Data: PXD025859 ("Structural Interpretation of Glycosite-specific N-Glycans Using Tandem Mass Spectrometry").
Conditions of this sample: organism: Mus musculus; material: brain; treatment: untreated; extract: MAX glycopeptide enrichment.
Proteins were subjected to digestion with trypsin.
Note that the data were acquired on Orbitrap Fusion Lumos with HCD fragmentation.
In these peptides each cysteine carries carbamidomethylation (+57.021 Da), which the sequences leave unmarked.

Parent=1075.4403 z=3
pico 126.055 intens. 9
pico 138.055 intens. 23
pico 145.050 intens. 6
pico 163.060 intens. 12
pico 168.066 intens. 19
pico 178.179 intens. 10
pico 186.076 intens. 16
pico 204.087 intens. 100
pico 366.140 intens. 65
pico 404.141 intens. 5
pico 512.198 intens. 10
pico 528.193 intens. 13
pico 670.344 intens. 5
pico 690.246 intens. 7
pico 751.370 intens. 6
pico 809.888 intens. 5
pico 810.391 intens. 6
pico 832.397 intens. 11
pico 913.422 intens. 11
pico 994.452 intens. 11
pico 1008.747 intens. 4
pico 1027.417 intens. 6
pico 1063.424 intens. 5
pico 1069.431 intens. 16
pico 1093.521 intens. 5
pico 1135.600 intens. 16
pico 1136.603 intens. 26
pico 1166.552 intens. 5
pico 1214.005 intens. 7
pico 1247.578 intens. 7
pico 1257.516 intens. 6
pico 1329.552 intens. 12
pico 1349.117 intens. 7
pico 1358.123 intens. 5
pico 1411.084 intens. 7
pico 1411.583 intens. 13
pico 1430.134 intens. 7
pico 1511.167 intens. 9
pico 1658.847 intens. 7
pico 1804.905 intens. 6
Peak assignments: y26 2+ at 1214.005; y27 2+ at 1257.516; y29 2+ at 1329.552; y30 2+ at 1411.084; y33 3+ at 1027.417; b5 at 404.141; precursor-H2O 3+ at 1069.431; y30 2+ 13C at 1411.583
Interpretation: SGGN[+0.9840]SYGSSGSSSYNTGSHGGYGTGSGGSSSYQGK (weak)